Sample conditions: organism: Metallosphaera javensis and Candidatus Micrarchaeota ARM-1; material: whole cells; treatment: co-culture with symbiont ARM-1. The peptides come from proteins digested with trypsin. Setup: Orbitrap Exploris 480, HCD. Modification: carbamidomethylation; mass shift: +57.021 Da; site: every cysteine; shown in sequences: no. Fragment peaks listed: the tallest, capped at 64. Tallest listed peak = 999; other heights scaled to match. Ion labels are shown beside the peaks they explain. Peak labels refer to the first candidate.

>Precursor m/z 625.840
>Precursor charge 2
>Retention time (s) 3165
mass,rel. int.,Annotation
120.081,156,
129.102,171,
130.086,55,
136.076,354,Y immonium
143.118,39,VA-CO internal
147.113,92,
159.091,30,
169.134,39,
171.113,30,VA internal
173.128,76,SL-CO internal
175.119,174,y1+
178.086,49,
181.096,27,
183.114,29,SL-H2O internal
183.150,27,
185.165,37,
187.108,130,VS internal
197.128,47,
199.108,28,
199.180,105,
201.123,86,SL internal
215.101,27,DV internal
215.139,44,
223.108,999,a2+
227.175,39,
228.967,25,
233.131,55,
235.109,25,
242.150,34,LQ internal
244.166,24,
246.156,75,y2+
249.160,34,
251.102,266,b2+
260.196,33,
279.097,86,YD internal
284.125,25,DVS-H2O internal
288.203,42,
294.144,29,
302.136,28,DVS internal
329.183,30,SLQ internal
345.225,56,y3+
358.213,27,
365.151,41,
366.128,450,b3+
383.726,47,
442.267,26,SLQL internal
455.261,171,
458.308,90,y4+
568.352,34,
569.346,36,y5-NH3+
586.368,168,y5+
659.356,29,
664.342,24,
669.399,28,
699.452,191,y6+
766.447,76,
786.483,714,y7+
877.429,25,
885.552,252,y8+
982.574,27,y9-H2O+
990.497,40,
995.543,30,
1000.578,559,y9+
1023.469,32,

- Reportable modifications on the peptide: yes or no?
  No.

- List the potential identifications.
  SYDVSLQLVAR, probability 0.99

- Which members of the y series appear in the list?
  y1, y2, y3, y4, y5, y6, y7, y8 and y9.

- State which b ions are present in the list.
  b2 and b3.

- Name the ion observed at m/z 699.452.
  m/z: 699.452 | Ion: y6+ | Description: the last 6 residues (LQLVAR), charge 1+